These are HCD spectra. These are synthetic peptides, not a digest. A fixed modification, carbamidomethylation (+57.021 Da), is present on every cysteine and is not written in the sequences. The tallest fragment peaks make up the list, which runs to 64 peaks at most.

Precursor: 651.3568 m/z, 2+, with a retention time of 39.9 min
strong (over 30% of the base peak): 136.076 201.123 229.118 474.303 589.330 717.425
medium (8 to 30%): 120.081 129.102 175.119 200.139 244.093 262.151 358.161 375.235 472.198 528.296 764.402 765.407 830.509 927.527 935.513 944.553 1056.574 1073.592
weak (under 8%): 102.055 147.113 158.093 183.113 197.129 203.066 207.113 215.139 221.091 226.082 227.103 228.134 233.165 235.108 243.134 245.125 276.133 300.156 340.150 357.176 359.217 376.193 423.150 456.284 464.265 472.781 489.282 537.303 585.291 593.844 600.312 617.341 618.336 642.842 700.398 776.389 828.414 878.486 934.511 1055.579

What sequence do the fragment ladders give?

The precursor's neutral mass is 1300.699 Da, given m/z 651.3568 and charge 2+.

y series, C-terminal end first, starting from the mass of water plus a proton (19.018):
y1 175.119: +156.101 = R
y2 262.151: +87.032 = S
y3 375.235: +113.084 = L/I
y4 474.303: +99.068 = V
y5 589.330: +115.027 = D
y6 717.425: +128.095 = K
y7 830.509: +113.084 = L/I
y8 944.553: +114.044 = N
y9 1073.592: +129.039 = E
Subtracting the last y ion from MH+: 228.11 = a gap that may be D + L/I, or E + V (this step gives no order)

b series, read from the N-terminus, starting from a proton (1.007):
b2 229.118: +228.111 = a gap that may be D + L/I, or E + V, or M + P (this step gives no order)
b3 358.161: +129.043 = E
b5 585.291: +227.130 = a gap that may be A + R, or L/I + N, or Q + V (this step gives no order)
b7 828.414: +243.123 = a gap that may be D + K, or R + S (this step gives no order)

So far the sequence reads (228.111 Da)ENLKDVLSR, with masses in place of the unread parts. L is written for L/I.

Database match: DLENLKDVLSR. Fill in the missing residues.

228.111 Da is DL, whose residues add up to 228.111.
Peptide mass: 1300.699 Da (calculated).

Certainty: almost certain, 99%
Peak labels:
- 175.119: y1
- 262.151: y2
- 375.235: y3
- 474.303: y4
- 589.330: y5
- 717.425: y6
- 359.217: y6++
- 830.509: y7
- 944.553: y8
- 472.781: y8++
- 1073.592: y9
- 537.303: y9++
- 593.844: y10++
- 229.118: b2
- 358.161: b3
- 585.291: b5
- 828.414: b7
- 158.093: y1-NH3
- 245.125: y2-NH3
- 700.398: y6-NH3
- 927.527: y8-NH3
- 464.265: y8-NH3++
- 1055.579: y9-H2O
- 1056.574: y9-NH3
- 528.296: y9-H2O++
- 340.150: b3-H2O
- 201.123: a2
- 642.842: precursor-NH3++
- 200.139: int. NL-CO
- 215.139: int. LE-CO
- 226.082: int. EN-H2O
- 228.134: int. NL
- 243.134: int. LE
- 244.093: int. EN
- 357.176: int. LEN
- 456.284: int. LKDV
- 102.055: imm E